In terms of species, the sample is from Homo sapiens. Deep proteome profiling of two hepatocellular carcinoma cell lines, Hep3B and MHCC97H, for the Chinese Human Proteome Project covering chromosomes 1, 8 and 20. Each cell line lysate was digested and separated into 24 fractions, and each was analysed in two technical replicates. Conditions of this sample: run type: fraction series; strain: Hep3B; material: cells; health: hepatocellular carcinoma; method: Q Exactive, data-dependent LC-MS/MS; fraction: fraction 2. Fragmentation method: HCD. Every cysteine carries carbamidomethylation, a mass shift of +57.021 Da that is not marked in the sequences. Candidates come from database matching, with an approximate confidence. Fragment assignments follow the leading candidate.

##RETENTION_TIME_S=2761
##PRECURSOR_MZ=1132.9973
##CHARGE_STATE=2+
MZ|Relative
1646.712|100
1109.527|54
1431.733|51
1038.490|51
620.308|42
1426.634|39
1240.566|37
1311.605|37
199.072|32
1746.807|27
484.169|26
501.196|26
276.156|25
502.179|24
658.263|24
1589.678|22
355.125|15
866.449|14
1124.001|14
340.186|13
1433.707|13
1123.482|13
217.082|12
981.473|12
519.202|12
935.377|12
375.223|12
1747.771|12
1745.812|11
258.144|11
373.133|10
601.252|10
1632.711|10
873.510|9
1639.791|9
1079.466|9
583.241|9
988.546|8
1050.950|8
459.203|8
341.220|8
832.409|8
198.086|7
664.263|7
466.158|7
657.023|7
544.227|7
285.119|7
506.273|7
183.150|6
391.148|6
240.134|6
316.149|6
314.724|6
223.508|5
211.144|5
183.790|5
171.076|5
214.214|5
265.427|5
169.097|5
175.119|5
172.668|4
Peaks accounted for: [(276.156, "y2 +EK"), (375.223, "y3 +V"), (506.273, "y4 +M"), (620.308, "y5 +N"), (866.449, "y7 +FV"), (981.473, "y8 +D"), (1038.490, "y9 +G"), (1109.527, "y10 +A"), (1240.566, "y11 +M"), (1311.605, "y12 +A"), (1426.634, "y13 +D"), (1589.678, "y14 +Y"), (1646.712, "y15 +G"), (1745.812, "y16 +V"), (519.202, "b5"), (258.144, "y2-H2O"), (198.086, "b2-H2O"), (199.072, "b2-NH3"), (285.119, "b3-H2O"), (373.133, "b4-NH3"), (501.196, "b5-H2O"), (502.179, "b5-NH3"), (601.252, "b6-NH3"), (658.263, "b7-NH3"), (935.377, "b9-H2O"), (1123.482, "precursor-H2O²⁺"), (1124.001, "precursor-NH3²⁺"), (217.082, "int SE"), (316.149, "int SEV"), (391.148, "int SSSE"), (1746.807, "y16 13C")]
First choice: QSSSEVGYDAMAGDFVNMVEK with an M+1 precursor
How sure: 90%
Also possible: nothing close
Modifications: none | Elemental formula: C95H146N24O36S2 | Theoretical neutral mass: 2262.9773 Da | Share of listed intensity explained: 70% | Bond coverage: 14 of 20 | Protein: 60 kDa heat shock protein, mitochondrial (HSPD1, P10809) | Protein positions: 496-516 | Neutral mass: 2263.980 Da (M+1 peak)